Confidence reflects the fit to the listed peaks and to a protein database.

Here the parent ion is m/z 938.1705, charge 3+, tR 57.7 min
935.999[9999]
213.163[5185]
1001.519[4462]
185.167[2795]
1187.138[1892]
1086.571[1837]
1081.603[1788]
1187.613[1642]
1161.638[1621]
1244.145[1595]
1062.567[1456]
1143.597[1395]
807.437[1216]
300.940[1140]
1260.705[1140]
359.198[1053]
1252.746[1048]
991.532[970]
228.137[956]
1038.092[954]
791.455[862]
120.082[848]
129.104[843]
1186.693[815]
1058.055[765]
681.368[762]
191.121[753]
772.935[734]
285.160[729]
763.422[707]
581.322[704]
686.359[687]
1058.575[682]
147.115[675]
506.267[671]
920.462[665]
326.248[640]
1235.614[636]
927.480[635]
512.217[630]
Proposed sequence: VLINSNGLMPNDGQVVVAEVTRFPDK - secure
Precursor error: +10.9 ppm | Explained intensity: 76% | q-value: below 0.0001
Peak annotations:
935.999[9999] <y17(2+)>
213.163[5185] <b2>
1001.519[4462] <y18(2+)>
185.167[2795] <a2>
1187.138[1892] <n/a>
1086.571[1837] <y20(2+)>
1081.603[1788] <n/a>
1187.613[1642] <n/a>
1161.638[1621] <y10>
1244.145[1595] <y23(2+)>
1062.567[1456] <y9>
1143.597[1395] <y21(2+)>
807.437[1216] <n/a>
300.940[1140] <n/a>
1260.705[1140] <y11>
359.198[1053] <y3>
1252.746[1048] <n/a>
991.532[970] <y8>
228.137[956] <IN internal>
1038.092[954] <n/a>
791.455[862] <n/a>
120.082[848] <imm F>
129.104[843] <y1-18>
1186.693[815] <n/a>
1058.055[765] <y19(2+)>
681.368[762] <b7-17>
191.121[753] <n/a>
772.935[734] <y14(2+)>
285.160[729] <NGL internal>
763.422[707] <y6>
581.322[704] <y10(2+)>
686.359[687] <n/a>
1058.575[682] <n/a>
147.115[675] <y1>
506.267[671] <y4>
920.462[665] <n/a>
326.248[640] <b3>
1235.614[636] <y23-17(2+)>
927.480[635] <y17-17(2+)>
512.217[630] <PNDGQ internal>

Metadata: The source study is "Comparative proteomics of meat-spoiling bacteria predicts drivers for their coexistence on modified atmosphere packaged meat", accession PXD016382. Experimental condition: material: bacterial cells; medium: meat simulation medium; time: exponential growth phase. Enzyme used for proteolysis: trypsin. MS instrument: Q Exactive HF-X | fragmentation: HCD.